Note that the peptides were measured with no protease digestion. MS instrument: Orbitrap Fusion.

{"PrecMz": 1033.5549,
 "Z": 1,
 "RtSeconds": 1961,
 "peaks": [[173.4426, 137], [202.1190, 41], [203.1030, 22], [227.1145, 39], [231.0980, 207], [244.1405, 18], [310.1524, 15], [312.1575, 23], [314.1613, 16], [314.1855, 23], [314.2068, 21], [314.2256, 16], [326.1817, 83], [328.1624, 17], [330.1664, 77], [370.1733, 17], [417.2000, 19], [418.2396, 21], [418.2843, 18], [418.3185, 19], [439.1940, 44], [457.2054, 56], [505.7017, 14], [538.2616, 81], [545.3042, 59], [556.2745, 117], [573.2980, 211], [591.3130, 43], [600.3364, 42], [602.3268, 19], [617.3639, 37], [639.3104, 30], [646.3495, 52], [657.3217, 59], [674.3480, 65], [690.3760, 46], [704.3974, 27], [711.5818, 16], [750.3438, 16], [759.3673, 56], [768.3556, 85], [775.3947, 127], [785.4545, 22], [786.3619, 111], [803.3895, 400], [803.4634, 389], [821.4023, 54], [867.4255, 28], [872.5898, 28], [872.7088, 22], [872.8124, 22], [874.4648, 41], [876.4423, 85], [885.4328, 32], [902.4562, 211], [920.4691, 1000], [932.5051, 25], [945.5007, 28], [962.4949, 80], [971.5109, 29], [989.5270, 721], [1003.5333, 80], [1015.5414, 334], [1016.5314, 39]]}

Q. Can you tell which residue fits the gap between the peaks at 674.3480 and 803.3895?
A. The gap amounts to 129.0415; the matching residue is glutamate (E) at residue mass 129.0426.

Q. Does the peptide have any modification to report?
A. Nope.

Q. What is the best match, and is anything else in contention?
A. TEVSRTEVI
Confidence: secure, 99%
Competing matches: none close

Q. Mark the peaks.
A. a2 (203.1030), b2 (231.0980), internal SR (244.1405), b3 (330.1664), b4 (417.2000), a5 (545.3042), b5-NH3 (556.2745), b5 (573.2980), y5-NH3 (600.3364), y5 (617.3639), a6 (646.3495), b6-NH3 (657.3217), b6 (674.3480), y6 (704.3974), a7 (775.3947), y7-H2O (785.4545), b7-NH3 (786.3619), b7 (803.3895), y7 (803.4634), a8 (874.4648), b8-NH3 (885.4328), b8 (902.4562), y8 (932.5051), p-H2O (1015.5414), p-NH3 (1016.5314)

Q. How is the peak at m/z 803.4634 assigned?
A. m/z 803.4634 represents y7, namely the last 7 residues (VSRTEVI), charge 1+.

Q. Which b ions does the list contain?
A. b2, b3, b4, b5, b6, b7 and b8.

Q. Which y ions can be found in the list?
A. y5, y6, y7 and y8.